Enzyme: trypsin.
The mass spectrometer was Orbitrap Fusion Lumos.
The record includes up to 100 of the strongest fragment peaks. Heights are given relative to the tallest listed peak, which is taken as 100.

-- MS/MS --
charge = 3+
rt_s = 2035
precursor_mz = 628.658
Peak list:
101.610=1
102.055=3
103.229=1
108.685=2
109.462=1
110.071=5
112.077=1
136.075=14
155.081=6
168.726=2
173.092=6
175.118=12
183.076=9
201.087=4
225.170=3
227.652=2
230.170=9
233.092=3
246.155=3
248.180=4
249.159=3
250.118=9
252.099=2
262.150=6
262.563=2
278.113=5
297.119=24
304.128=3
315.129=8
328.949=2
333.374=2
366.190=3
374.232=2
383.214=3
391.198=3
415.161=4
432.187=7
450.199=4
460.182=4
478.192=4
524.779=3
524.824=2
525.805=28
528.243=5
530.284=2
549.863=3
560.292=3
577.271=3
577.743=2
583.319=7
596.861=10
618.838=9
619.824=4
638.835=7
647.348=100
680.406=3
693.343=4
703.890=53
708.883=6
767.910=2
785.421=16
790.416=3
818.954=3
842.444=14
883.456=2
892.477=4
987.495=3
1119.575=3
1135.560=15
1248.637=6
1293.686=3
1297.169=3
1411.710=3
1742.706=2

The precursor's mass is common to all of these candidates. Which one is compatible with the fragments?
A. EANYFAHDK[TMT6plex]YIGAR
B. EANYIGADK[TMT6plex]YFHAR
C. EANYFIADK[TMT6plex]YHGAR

B
Match counts for b and y ions: 8 for A, 16 for B and 8 for C.

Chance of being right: 99%
Fragment ions: 175.118 y1 | 246.155 y2 | 383.214 y3 | 530.284 y4 | 693.343 y5 | 525.805 y6++ | 583.319 y7++ | 618.838 y8++ | 1293.686 y9 | 647.348 y9++ | 703.890 y10++ | 785.421 y11++ | 842.444 y12++ | 201.087 b2 | 315.129 b3 | 478.192 b4 | 366.190 y3-NH3 | 638.835 y9-NH3++ | 183.076 b2-H2O | 297.119 b3-H2O | 460.182 b4-H2O | 102.055 a1 | 173.092 a2 | 450.199 a4 | 250.118 int. NY-CO | 278.113 int. NY | 391.198 int. NYI | 110.071 immonium H | 136.075 immonium Y | 230.170 cleaved tag